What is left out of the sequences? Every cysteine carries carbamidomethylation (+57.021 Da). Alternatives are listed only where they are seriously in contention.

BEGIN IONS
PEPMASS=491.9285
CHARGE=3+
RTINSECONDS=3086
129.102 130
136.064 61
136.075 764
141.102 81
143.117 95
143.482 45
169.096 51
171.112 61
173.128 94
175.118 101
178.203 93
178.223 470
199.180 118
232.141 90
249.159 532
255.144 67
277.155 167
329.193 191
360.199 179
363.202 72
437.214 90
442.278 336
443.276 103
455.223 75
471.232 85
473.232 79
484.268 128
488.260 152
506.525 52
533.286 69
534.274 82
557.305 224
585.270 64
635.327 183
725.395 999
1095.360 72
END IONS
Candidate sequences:
1) YLETK[GG]PADLGPR 99%
PTMs: a diglycine remnant of ubiquitin on K5
Molecular formula: C65H104N18O21
Calculated monoisotopic mass: 1472.7623 Da
Mass error: +0.9 ppm
Matched intensity: 64%
Source protein: tRNA-dihydrouridine(47) synthase [NAD(P)(+)]-like (DUS3L, Q96G46)
Residues: 150-161
Species: Homo sapiens
Measured neutral mass: 1472.764 Da
Order not fixed by the main ion series: Y1-L2, E3-T4, P6-A7, G10-P11
Peak assignments: 725.40 y7, 136.08 Imm-Y, 249.16 a2, 442.28 y4, 557.31 y5, 329.19 y3, 277.16 b2, 484.27 y8^2, 175.12 y1, 143.12 int LG-28, 141.10 int PA-28, 473.23 int ETK[GG], 455.22 int ETK[GG]-18, 363.20 y7^2, 255.14 y2-17, 171.11 int LG, 169.10 int PA

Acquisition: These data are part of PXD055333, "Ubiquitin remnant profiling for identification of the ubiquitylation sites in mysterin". Organism: Homo sapiens. The protease here was trypsin. Spectra were acquired by HCD fragmentation; the instrument was Orbitrap Fusion Lumos.